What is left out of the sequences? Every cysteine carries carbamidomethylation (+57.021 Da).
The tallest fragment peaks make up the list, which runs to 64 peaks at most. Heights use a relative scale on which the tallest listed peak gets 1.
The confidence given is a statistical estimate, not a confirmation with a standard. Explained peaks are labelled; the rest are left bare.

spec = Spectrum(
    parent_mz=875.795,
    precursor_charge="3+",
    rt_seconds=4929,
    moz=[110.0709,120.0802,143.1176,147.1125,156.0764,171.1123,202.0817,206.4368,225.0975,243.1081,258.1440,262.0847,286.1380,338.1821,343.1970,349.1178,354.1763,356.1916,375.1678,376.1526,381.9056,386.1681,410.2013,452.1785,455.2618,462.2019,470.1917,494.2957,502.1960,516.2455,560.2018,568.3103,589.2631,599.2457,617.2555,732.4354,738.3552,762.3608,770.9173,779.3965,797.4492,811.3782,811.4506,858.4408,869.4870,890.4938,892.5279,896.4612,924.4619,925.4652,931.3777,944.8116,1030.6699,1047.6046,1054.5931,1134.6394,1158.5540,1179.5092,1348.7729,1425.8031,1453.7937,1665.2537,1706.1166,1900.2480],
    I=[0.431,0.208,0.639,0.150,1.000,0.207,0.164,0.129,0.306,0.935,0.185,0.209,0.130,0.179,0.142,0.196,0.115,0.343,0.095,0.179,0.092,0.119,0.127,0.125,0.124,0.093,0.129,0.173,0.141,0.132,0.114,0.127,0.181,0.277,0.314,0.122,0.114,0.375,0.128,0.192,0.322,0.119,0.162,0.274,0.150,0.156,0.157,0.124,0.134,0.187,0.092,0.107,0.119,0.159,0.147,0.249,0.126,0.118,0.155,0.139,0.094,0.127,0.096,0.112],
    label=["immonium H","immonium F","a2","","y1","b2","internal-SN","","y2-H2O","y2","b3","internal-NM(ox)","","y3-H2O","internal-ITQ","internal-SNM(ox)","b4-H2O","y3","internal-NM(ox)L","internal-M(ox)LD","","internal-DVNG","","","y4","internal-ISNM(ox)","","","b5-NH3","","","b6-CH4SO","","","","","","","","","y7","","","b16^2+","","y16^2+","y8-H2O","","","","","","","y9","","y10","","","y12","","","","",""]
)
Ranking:
* GISNM(ox)LDVNGLFTLSHITQLVLSH (0.99)
Formula: C116H189N31O36S
Calculated mass: 2624.3632 Da

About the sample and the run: Sampled organism(s): Homo sapiens. Sample conditions: clinical group: histologically normal; time: adult; material: platelets; extract: SDS-PAGE gel protein fractionation; method: gel fractionation, LTQ Orbitrap Elite; fraction: 16. Dissociation method: HCD.